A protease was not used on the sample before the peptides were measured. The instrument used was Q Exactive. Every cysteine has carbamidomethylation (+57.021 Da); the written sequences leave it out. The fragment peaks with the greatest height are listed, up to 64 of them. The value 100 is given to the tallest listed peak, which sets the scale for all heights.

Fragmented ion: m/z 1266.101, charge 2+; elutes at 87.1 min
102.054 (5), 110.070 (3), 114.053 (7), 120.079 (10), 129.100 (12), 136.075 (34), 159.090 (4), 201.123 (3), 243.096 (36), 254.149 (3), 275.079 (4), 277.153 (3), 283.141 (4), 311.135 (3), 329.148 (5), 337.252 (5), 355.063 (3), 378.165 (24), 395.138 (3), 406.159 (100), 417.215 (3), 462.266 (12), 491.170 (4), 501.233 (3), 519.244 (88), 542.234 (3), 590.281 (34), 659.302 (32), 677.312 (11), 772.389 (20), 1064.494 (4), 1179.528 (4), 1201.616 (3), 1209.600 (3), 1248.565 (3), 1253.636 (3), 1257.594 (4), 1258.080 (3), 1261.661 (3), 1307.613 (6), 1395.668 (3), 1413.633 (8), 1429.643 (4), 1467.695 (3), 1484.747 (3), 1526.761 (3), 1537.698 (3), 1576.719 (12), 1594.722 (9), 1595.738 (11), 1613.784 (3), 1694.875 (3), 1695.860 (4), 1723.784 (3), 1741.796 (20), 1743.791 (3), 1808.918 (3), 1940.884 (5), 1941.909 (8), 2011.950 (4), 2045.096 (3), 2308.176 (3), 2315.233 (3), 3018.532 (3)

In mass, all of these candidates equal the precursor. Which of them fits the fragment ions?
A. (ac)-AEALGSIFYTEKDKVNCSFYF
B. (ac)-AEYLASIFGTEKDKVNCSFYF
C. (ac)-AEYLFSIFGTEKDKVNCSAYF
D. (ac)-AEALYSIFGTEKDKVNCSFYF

Option: B; peptide: (ac)-AEYLASIFGTEKDKVNCSFYF.

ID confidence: very strong, 99%
Fragment assignments: 102.054: imm E; 114.053: b1+; 120.079: imm F; 136.075: imm Y; 201.123: SI internal; 243.096: b2+; 275.079: NC internal; 277.153: YL internal; 329.148: y2+; 378.165: a3+; 395.138: CSF internal; 406.159: b3+; 501.233: b4-H2O+; 519.244: b4+; 590.281: b5+; 659.302: b6-H2O+; 677.312: b6+; 772.389: b7-H2O+; 1064.494: y8+; 1179.528: y9+; 1257.594: p-NH3++; 1307.613: y10+; 1467.695: b13+; 1537.698: y12+; 1576.719: y13-H2O+; 1594.722: y13+; 1595.738: y13+ isotope; 1694.875: b15+; 1723.784: y14-H2O+; 1741.796: y14+; 1808.918: b16+; 1941.909: y16+